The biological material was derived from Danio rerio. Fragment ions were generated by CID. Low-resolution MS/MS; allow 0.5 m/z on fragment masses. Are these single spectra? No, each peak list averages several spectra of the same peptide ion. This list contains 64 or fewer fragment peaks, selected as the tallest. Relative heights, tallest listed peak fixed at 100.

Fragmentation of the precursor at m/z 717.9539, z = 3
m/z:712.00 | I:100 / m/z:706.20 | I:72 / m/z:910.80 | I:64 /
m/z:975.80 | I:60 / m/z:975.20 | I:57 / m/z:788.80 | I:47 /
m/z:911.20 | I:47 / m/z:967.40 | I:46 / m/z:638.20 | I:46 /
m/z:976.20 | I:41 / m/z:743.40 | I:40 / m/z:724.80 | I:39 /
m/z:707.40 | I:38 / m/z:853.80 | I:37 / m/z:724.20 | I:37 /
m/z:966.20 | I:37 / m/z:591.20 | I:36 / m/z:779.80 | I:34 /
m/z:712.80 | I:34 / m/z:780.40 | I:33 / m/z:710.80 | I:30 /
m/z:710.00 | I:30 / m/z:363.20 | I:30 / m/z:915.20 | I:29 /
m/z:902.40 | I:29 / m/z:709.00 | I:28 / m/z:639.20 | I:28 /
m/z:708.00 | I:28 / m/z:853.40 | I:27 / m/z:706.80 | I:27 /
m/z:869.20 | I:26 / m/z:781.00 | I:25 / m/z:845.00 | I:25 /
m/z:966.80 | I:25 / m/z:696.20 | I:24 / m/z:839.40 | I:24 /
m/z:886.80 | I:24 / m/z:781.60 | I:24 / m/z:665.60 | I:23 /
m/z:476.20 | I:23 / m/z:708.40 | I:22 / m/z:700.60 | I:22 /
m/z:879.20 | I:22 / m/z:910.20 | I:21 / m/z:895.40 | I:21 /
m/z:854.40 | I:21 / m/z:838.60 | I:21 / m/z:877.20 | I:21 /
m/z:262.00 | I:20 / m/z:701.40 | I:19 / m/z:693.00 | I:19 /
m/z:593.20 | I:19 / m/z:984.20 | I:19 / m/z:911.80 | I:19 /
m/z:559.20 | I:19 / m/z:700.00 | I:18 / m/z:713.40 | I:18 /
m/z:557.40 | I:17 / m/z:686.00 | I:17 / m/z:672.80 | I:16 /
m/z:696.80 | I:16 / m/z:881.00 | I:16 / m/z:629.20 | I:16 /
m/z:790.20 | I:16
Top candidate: SDEDEEGDYKDYDDITSR
Confidence in the match: 0.99
PTMs: none
Formula: C87H126N22O42
Theoretical neutral mass: 2150.8400 Da
Intensity explained: 37%
Backbone bonds with an ion: 14 of 17
Order not shown by the fragments: S1-D2, Y9-K10, S17-R18
Fragment assignments: y2 (262.00), y3 (363.20), y4 (476.20), y5 (591.20), y10^2 (638.20), y11^2 (696.20), y6 (706.20), prec-H2O^3 (712.00), y12^2 (724.80), y13^2 (788.80), b14^2 (838.60), y14^2 (853.80), y7 (869.20), b8 (877.20), b15^2 (895.40), y15^2 (910.80), y16^2 (975.80), y8 (984.20)